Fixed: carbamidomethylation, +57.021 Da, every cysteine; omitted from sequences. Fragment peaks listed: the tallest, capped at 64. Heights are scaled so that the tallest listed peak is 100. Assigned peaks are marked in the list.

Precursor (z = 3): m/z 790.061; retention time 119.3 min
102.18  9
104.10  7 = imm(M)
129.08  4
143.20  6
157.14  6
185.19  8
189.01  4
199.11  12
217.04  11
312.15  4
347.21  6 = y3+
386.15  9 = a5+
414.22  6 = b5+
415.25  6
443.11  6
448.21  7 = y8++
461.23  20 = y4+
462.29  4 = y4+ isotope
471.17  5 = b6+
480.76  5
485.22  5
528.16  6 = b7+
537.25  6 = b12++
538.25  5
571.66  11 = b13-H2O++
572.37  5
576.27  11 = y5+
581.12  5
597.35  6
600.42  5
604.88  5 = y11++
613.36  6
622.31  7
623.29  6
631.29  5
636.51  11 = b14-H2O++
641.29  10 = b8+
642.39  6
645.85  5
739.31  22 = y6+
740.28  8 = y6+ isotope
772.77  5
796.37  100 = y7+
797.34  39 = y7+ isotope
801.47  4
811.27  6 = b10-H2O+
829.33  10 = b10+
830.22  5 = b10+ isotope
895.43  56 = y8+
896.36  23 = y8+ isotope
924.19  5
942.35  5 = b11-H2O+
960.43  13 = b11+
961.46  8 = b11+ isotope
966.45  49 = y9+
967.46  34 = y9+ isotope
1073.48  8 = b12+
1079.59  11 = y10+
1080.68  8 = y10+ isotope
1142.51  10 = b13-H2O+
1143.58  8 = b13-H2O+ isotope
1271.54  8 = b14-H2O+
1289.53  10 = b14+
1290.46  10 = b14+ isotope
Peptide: AGN[Deamidated]GLGGLSTMLSEIAVGYDNSLK, probability 90%
Modifications: deamidation on N3 | Elemental formula: C101H166N26O37S | Monoisotopic mass: 2367.1628 Da | Explained intensity: 78% | Bonds covered: 16 of 23 | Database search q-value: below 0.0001 | Residues the ladder does not order: A1-L5, S9-T10, S22-K24

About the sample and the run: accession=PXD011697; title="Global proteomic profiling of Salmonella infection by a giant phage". Sample: Salmonella phage SPN3US. The sample: material: cells; medium: M9CA medium with glucose. Cleaved with trypsin. Run on Orbitrap Fusion Lumos. Fragments were measured at unit resolution, so match them within 0.5 m/z.